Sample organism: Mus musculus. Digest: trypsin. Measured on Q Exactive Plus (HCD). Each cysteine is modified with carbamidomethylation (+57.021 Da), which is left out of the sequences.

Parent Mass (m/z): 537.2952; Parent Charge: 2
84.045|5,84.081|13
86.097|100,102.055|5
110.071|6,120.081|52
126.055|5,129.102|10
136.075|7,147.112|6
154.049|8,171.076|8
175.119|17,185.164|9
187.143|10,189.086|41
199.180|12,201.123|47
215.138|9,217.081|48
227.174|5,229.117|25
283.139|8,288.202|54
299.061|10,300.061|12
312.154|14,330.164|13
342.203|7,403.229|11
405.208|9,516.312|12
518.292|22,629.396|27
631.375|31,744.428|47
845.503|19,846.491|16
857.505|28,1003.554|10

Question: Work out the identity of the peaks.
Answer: imm. L/I (86.097) | y2+ (288.202) | b2+ (217.081) | y6+ (744.428) | int(ID-CO) (201.123) | a2+ (189.086) | y7+ (857.505) | y5+ (629.396) | int(ID) (229.117) | y1+ (175.119) | b3-H2O+ (312.154) | b3+ (330.164) | y4+ (516.312) | int(LL-CO) (199.180) | y3+ (403.229) | int(IDL) (342.203) | int(LL) (227.174) | imm. E-H2O (84.045) | imm. E (102.055)

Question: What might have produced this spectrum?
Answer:
1. SEIDLLDIR | 0.85
2. SELDLLDIR | 0.10

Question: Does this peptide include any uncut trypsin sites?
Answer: No missed sites.

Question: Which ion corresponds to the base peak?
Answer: The peak at m/z 86.097 comes from imm. L/I, that is, the immonium ion of leucine or isoleucine.

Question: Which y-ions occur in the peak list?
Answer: y1, y2, y3, y4, y5, y6 and y7.

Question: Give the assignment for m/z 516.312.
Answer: The annotation at m/z 516.312 is y4+, which stands for the last 4 residues (LDIR), charge 1+.